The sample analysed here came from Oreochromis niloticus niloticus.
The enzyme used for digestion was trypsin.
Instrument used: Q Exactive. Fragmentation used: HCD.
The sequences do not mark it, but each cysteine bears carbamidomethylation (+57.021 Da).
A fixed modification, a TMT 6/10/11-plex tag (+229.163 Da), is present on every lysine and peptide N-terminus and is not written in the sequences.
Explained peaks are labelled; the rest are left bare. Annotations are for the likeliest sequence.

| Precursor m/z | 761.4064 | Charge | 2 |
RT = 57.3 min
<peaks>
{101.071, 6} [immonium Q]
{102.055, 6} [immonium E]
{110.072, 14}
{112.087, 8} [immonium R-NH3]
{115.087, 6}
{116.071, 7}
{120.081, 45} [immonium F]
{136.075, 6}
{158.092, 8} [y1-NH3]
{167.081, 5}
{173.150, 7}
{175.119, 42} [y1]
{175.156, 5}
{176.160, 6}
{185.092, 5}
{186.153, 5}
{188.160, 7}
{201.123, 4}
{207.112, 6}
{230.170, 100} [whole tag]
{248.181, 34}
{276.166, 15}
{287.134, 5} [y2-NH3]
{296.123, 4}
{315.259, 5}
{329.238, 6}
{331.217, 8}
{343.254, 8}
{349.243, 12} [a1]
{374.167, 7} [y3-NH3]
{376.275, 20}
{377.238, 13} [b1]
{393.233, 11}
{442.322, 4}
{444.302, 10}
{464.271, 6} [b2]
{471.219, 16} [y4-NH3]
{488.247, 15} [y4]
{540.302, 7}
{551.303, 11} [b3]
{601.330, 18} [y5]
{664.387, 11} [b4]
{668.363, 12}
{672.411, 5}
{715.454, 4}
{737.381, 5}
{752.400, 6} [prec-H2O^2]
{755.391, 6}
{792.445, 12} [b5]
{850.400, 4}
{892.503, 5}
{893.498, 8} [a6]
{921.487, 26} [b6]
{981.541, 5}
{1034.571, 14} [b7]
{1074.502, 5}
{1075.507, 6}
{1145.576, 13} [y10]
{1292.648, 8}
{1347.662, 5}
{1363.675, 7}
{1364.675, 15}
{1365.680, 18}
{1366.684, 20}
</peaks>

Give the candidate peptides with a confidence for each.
{"FSSLQELPSER": "99%"}

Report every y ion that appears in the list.
y1, y4, y5 and y10.